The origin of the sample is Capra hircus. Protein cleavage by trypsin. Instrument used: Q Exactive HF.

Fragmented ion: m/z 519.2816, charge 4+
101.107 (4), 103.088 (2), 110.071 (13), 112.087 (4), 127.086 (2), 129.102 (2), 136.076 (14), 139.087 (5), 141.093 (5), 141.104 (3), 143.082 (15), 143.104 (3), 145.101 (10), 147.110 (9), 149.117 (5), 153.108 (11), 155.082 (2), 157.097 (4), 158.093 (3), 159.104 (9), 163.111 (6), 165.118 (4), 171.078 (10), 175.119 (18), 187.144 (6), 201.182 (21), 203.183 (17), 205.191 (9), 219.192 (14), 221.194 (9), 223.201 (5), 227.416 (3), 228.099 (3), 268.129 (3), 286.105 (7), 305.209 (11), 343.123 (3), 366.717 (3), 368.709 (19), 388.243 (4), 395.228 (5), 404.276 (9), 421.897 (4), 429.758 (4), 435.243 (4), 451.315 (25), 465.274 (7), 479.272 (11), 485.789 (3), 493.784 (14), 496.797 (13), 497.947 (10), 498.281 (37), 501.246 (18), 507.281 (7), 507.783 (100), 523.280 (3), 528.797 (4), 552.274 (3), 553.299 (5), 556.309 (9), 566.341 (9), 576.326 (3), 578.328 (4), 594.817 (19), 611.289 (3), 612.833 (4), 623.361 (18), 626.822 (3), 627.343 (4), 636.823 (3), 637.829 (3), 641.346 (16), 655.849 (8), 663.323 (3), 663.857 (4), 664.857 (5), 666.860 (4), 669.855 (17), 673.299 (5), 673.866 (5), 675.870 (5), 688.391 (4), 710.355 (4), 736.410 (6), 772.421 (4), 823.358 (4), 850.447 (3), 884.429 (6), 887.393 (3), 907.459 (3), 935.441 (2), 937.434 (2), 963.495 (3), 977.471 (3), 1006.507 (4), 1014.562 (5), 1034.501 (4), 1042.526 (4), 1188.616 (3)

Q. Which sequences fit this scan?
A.
1. [+304.2054]-VGDRGPAGPP[+15.9949]GGP[+15.9949]GDK[+304.2054] (90%)

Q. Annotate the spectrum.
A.
- imm(R-NH3), 112.087
- internal P[+15.9949]GG, 228.099
- internal GPP[+15.9949], 268.129
- cleaved tag, 305.209
- internal GP[+15.9949]GD, 343.123
- b4++, 366.717
- y4++, 368.709
- b5++, 395.228
- b1, 404.276
- b6-NH3++, 435.243
- y1, 451.315
- b7++, 479.272
- b8++, 507.783
- b9++, 556.309
- y2, 566.341
- b3, 576.326
- b10++, 612.833
- y3, 623.361
- b11++, 641.346
- y12-NH3++, 663.323
- b12++, 669.855
- y4, 736.410
- b5-NH3, 772.421
- y6, 850.447
- y7, 963.495
- b8, 1014.562
- y10, 1188.616

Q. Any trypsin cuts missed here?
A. 1 altogether: after R4.